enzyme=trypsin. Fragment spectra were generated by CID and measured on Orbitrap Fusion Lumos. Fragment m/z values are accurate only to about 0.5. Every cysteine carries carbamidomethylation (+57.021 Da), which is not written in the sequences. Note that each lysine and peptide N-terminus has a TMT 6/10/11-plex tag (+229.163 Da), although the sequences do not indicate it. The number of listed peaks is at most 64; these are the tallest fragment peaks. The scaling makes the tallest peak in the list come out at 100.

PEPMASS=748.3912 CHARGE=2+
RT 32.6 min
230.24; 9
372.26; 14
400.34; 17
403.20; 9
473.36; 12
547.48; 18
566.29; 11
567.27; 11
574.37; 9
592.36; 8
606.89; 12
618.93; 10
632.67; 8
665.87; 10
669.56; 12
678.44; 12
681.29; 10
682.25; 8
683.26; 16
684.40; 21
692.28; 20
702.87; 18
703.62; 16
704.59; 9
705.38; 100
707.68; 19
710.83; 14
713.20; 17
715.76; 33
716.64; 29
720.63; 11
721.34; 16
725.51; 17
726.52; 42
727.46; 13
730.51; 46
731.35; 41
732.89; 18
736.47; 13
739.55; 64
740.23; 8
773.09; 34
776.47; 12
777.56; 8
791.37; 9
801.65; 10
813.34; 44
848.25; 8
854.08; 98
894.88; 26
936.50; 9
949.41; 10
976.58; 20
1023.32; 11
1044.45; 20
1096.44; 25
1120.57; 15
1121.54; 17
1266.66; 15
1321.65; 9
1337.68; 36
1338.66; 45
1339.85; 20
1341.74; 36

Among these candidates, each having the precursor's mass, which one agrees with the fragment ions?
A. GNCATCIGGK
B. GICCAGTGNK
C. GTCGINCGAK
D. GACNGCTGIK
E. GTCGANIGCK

B = GICCAGTGNK. Matched b and y ions by option: 3 for A, 11 for B, 1 for C, 2 for D and 1 for E.

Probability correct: 0.99
Peak assignments: 372.26 is a2, 400.34 is b2, 473.36 is y2-NH3, 547.48 is y3, 692.28 is a4, 705.38 is y5, 739.55 is parent-H2O 2+, 776.47 is y6, 791.37 is b5, 848.25 is b6, 936.50 is y7, 949.41 is b7, 1096.44 is y8, 1120.57 is b9